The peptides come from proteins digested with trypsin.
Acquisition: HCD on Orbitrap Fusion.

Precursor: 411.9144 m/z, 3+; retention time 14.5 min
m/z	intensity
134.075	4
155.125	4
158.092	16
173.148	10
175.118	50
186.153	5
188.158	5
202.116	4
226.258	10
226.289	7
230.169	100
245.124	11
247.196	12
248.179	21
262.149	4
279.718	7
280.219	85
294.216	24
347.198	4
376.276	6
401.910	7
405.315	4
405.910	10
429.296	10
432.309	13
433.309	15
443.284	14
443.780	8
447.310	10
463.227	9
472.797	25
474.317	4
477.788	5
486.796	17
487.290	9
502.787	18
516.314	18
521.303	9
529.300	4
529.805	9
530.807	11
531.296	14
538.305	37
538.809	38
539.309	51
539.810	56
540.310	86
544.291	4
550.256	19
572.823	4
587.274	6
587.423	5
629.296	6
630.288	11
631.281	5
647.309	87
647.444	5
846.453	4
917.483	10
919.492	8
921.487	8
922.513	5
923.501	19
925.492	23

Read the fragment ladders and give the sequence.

With a charge of 3+, the precursor at m/z 411.9144 amounts to 1232.721 Da as a neutral molecule.

y series, C-terminal residue first, counted from water plus a proton (19.018):
y1 175.118: +156.100 = R
y2 262.149: +87.031 = S
y 463.227: +201.078 = possibly N + S
y 550.256: +87.029 = S
y 647.309: +97.053 = P
Remaining mass between the last y ion and MH+: 586.42 = K(+229.16) with the terminal +229.16

Reading, N- to C-terminus: (+229.16)-K(+229.16)PS{201.078}SR (unresolved stretches are given as masses).

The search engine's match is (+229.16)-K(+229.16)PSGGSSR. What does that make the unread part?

GGS accounts for the 201.078 gap (calc. 201.075).
Calculated mass 1232.724 Da; observed 1232.721 Da.

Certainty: 99%
Assignments: y1 (175.12) | y2 (262.15) | y5 (463.23) | y6 (550.26) | y7 (647.31) | b1 (587.42) | b1 2+ (294.22) | b5 2+ (443.28) | b6 2+ (486.80) | y1-NH3 (158.09) | y2-NH3 (245.12) | y7-H2O (629.30) | y7-NH3 (630.29) | b6-H2O 2+ (477.79) | b7-H2O 2+ (521.30) | parent-H2O 3+ (405.91) | tag ion (230.17)